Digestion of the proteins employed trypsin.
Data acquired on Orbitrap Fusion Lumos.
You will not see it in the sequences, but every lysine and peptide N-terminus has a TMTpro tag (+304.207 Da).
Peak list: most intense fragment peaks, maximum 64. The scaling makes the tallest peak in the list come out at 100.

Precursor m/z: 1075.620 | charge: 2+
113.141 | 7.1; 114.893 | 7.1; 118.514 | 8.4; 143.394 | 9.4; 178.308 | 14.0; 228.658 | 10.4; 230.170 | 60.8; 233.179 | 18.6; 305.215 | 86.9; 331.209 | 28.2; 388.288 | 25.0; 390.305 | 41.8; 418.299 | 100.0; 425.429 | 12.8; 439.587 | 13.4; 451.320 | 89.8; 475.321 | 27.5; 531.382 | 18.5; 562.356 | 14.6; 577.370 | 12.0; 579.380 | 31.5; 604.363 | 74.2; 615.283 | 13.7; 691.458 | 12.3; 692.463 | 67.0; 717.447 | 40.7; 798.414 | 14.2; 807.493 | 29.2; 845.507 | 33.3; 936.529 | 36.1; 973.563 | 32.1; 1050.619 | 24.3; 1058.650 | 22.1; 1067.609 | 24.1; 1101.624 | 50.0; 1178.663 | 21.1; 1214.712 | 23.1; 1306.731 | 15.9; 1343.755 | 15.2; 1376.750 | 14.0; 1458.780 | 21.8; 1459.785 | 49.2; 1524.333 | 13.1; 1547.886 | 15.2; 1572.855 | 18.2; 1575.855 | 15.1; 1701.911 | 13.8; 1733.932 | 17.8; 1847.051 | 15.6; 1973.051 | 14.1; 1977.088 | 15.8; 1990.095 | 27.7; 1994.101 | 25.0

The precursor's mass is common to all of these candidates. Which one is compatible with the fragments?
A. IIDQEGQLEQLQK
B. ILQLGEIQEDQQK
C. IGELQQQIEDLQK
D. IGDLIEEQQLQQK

Choose C, IGELQQQIEDLQK. Match counts for b and y ions: 7 for A, 4 for B, 15 for C and 4 for D.

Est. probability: 99%
Fragment annotation:
  418.30 b1
  451.32 y1
  305.22 cleaved tag
  604.36 b3
  692.46 y3
  1101.62 b7
  390.31 a1
  717.45 b4
  936.53 y5
  845.51 b5
  973.56 b6
  579.38 y2
  807.49 y4
  475.32 b2
  1214.71 b8
  1458.78 b10
  1343.76 b9
  562.36 y2-NH3